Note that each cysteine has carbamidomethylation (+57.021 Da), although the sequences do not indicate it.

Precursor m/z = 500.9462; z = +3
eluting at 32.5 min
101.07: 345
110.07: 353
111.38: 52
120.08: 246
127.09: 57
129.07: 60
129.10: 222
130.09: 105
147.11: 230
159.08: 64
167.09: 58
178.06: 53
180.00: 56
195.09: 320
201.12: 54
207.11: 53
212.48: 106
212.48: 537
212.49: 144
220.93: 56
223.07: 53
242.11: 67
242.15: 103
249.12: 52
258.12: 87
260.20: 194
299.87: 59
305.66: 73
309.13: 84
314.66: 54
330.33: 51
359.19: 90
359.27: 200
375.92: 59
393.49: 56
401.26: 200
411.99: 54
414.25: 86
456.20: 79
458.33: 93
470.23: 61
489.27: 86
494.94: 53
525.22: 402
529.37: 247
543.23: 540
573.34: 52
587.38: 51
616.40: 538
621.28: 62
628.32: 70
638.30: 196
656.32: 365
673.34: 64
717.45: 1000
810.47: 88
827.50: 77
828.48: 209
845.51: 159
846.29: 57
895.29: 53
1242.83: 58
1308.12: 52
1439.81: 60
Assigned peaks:
147.11 → y1 +K
260.20 → y2 +L
359.27 → y3 +V
458.33 → y4 +V
529.37 → y5 +A
616.40 → y6 +S
717.45 → y7 +T
845.51 → y8 +Q
195.09 → b2 +GH
309.13 → b3 +N
456.20 → b4 +F
543.23 → b5 +S
656.32 → b6 +L
129.10 → y1-18
130.09 → y1-17
827.50 → y8-18
828.48 → y8-17
414.25 → y8-18(2+)
525.22 → b5-18
638.30 → b6-18
167.09 → a2
628.32 → a6
494.94 → prec-18(3+)
159.08 → int. SA
201.12 → int. SL
242.15 → int. LQ
359.19 → int. TSAV
101.07 → Q immonium
110.07 → H immonium
120.08 → F immonium
Interpretation: GHNFSLQTSAVVLK
Assignment confidence: near certain, 99%
Other possibilities: none found
Modifications: none | Formula: C67H109N19O20 | Explained intensity: 71% | Backbone bonds with an ion: 12 of 13 | Organism: Homo sapiens | Stretches of unproven order: G1-H2

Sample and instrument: Sample organism: Homo sapiens. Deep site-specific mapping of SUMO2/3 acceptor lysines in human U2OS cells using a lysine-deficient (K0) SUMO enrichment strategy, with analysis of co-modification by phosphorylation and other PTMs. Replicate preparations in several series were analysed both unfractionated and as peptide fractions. Sample conditions: strain: U2OS; material: cells; method: Q Exactive HF; fraction: F6. The sample was digested using trypsin. Fragmentation type: HCD.